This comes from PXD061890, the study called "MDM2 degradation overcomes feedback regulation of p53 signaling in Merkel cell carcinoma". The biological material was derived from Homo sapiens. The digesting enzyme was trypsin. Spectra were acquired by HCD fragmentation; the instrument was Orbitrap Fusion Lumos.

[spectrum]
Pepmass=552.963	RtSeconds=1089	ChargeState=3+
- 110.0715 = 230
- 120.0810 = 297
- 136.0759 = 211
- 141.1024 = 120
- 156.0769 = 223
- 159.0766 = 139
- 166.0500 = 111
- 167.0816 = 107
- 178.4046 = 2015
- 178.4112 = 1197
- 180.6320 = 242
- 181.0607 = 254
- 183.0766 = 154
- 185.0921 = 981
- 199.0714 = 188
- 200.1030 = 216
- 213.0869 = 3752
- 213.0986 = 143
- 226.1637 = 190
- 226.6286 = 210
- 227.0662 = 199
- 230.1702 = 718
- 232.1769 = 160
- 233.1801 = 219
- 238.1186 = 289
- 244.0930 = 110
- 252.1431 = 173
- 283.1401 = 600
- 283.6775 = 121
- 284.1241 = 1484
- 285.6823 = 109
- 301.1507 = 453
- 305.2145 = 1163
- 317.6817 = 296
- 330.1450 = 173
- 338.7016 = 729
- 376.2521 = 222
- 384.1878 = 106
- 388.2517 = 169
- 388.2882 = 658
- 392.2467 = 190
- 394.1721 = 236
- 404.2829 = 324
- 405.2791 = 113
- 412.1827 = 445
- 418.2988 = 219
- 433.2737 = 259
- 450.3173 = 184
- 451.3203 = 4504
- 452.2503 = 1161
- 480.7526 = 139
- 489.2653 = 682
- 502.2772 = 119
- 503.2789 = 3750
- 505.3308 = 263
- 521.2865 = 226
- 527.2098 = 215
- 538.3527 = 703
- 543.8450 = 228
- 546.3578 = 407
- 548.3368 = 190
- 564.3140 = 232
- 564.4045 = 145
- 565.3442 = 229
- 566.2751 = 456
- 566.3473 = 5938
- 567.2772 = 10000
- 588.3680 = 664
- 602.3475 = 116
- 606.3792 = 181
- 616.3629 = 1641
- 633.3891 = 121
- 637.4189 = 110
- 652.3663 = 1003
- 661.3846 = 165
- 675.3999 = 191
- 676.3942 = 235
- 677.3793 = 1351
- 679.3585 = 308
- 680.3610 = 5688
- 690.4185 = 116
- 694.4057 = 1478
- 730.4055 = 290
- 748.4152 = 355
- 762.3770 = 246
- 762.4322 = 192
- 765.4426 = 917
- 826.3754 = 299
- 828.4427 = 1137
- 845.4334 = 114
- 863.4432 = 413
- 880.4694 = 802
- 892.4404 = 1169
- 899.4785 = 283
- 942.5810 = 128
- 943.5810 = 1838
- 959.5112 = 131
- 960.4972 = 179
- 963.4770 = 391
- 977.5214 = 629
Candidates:
1. (tmtpro)-M(ox)DLPDAQDK(tmtpro) | high
Intensity explained: 73%; Cleavages seen: 8 of 8; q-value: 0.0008; Species: Homo sapiens
Fragment ions: 185.0921: internal PD-CO, 200.1030: internal AQ, 213.0869: internal PD, 226.1637: y1 2+, 244.0930: internal QD, 283.6775: y2 2+, 284.1241: internal PDA, 305.2145: cleaved tag, 338.7016: y3-H2O 2+, 412.1827: internal PDAQ, 451.3203: y1, 452.2503: b1, 480.7526: y6-NH3 2+, 489.2653: y6 2+, 503.2789: b2-CH4SO, 527.2098: internal PDAQD, 548.3368: y2-H2O, 566.3473: y2, 567.2772: b2, 616.3629: b3-CH4SO, 652.3663: a3, 676.3942: y3-H2O, 677.3793: y3-NH3, 680.3610: b3, 694.4057: y3, 748.4152: y4-NH3, 765.4426: y4, 828.4427: b5-CH4SO, 863.4432: y5-NH3, 880.4694: y5, 892.4404: b5, 899.4785: b6-CH4SO, 959.5112: y6-H2O, 960.4972: y6-NH3, 963.4770: b6, 977.5214: y6